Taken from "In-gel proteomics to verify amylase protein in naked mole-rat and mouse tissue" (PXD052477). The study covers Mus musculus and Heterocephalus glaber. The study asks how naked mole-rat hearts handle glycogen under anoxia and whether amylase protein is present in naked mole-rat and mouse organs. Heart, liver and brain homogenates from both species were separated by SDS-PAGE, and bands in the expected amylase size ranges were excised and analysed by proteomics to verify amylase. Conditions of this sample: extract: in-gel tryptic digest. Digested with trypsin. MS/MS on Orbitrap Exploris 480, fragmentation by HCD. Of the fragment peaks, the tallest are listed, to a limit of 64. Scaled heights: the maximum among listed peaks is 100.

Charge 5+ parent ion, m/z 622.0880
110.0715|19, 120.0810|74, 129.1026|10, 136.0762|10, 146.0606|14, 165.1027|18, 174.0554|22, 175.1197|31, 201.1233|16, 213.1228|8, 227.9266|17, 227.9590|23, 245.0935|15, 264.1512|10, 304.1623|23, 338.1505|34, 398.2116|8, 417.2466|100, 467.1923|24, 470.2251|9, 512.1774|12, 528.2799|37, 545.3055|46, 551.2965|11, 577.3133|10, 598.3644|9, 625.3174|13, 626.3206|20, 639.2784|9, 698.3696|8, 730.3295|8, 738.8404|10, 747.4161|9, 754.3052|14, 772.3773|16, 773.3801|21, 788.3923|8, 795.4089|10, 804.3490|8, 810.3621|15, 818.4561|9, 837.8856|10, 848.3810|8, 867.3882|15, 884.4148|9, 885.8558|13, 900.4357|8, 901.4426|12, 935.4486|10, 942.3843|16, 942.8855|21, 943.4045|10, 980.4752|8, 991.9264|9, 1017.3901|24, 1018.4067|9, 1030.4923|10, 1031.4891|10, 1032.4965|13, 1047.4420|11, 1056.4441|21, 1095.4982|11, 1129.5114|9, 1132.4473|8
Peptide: FW[Trp->Kynurenin]EVISDEHGIDPTGSYHGDSDLQLER 40%
Peak identities:
ion	m/z
imm(H)	110.0715
imm(F)	120.0810
imm(Y)	136.0762
y1	175.1197
IS internal	201.1233
y4-H2O²⁺	264.1512
y2	304.1623
b2	338.1505
y3	417.2466
b3	467.1923
y4-NH3	528.2799
y4	545.3055
y13-NH3²⁺	730.3295
y13²⁺	738.8404
y15²⁺	837.8856
y9	1032.4965